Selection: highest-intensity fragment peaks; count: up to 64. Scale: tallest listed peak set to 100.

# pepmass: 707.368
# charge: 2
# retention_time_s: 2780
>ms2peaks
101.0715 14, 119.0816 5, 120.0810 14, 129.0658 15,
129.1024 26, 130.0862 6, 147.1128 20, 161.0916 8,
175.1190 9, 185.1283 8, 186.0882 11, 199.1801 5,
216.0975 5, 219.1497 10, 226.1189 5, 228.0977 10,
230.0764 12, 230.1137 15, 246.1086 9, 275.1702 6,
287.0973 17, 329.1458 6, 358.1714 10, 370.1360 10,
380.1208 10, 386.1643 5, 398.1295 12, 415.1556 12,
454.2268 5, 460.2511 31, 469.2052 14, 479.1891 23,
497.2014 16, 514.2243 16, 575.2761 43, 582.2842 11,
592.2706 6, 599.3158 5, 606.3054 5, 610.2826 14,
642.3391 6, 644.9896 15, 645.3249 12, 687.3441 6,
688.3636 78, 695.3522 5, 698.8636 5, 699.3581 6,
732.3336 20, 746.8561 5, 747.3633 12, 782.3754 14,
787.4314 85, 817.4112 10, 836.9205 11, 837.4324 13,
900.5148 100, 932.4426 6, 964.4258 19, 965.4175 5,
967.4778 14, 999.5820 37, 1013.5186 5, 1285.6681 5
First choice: GAGN[Deamidated]NVLVIDGQQK [likely]; alternatively GAGNN[Deamidated]VLVIDGQQK [long shot]
These differ only in where the modification sits.
Source protein: Zinc finger MYM-type protein 2 (ZMYM2, Q9UBW7); Precursor neutral mass: 1412.721 Da
What each peak is under the best match:
101.0715: a2+
129.0658: b2+
129.1024: y1-H2O+
130.0862: y1-NH3+
147.1128: y1+
186.0882: b3+
230.0764: int(N[Deamidated]N)
275.1702: y2+
287.0973: int(GN[Deamidated]N)
329.1458: int(N[Deamidated]NV)
386.1643: int(GN[Deamidated]NV)
398.1295: b5-NH3+
415.1556: b5+
460.2511: y4+
497.2014: b6-NH3+
514.2243: b6+
575.2761: y5+
610.2826: b7-NH3+
688.3636: y6+
698.8636: p-NH3++
787.4314: y7+
900.5148: y8+
999.5820: y9+
1285.6681: y12+

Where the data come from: The biological source of the sample is Homo sapiens. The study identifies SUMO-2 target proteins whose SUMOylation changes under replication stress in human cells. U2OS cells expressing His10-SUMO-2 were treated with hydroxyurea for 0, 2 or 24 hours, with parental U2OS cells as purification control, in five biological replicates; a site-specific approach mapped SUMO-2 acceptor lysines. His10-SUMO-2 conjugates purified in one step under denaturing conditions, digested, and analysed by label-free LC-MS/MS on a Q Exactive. Conditions of this sample: strain: U2OS; treatment: untreated; time: 0 h; extract: His10-SUMO-2 conjugate purification (denaturing). The enzyme used for digestion was trypsin. Which fragmentation method? HCD.